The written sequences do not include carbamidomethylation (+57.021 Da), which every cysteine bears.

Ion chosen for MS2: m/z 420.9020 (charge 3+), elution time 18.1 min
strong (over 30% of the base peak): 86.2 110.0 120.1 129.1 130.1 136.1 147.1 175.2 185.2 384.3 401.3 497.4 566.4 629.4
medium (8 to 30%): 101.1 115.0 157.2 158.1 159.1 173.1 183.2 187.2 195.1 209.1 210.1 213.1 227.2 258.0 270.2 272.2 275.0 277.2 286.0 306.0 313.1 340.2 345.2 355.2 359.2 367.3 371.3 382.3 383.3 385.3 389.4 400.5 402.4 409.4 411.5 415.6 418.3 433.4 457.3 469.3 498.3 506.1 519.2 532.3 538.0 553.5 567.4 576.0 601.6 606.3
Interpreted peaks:
147.1,y1 +K
418.3,y4 +AAE
519.2,y5 +T
606.3,y6 +S
270.2,b2 +RL
384.3,b3 +N
497.4,b4 +L
566.4,b5-18
129.1,a1 or y1-18
86.2,imm. L/I
385.3,b3 isotope
567.4,b5-18 isotope
Assignment: RLNLSASTAAEK
Confidence: 99%
Other candidates: n/a
PTMs: none | Elemental formula: C52H93N17O19 | Calculated monoisotopic mass: 1259.6834 Da | Explained intensity: 26% | Source protein: Uncharacterized protein (TGME49_269290, S8GIN8) | Species: Toxoplasma gondii | Order not shown by the fragments: R1-L2, S5-A6, A9-E11

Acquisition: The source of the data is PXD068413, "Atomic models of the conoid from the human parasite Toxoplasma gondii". This sample is of Toxoplasma gondii origin. The peptides come from proteins digested with trypsin. These spectra were measured on Orbitrap Eclipse. MS2 resolution: low (0.5 m/z tolerance).